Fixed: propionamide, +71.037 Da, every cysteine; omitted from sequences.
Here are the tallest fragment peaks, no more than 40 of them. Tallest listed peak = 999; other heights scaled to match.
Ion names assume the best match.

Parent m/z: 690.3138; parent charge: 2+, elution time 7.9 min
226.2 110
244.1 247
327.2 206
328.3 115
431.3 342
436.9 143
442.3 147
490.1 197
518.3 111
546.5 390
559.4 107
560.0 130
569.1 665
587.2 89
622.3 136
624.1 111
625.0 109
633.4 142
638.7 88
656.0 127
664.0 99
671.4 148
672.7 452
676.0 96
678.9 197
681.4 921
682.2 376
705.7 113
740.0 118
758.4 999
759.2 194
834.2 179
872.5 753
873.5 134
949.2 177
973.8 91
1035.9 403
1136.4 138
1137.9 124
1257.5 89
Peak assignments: y7 at 758.4; precursor-18(2+) at 681.4; y8 at 872.5; y10(2+) at 569.1; y5 at 546.5; precursor-17(2+) at 682.2; y4 at 431.3; b2 at 244.1; b3-18 at 327.2; b4-18 at 490.1; y7 13C at 759.2; b7 at 834.2; b8 at 949.2; y8(2+) at 436.9; y11(2+) at 633.4; y10 at 1136.4; b5 at 622.3; y8 13C at 873.5; y9(2+) at 518.3; b2-18 at 226.2
Top hit: NETYNPDDGAKR
Conf.: very strong, 99%
Close rivals: none found
Modifications: none; Elemental formula: C56H86N18O23; Monoisotopic mass: 1378.6113 Da; Bond coverage: 7 of 11; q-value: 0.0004; Protein match: Phosphoenolpyruvate carboxykinase (CPZ25_016515, A0A4V1GMD0); Residues: 122-133

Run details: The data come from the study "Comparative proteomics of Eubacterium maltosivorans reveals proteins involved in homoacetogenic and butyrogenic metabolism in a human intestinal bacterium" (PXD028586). In terms of species, the sample is from Eubacterium maltosivorans. The sample: material: cells; time: late exponential phase. The enzyme used for digestion was trypsin. Note that the data were acquired on LTQ Orbitrap with CID fragmentation. The fragment scans are low resolution (about ±0.5 m/z).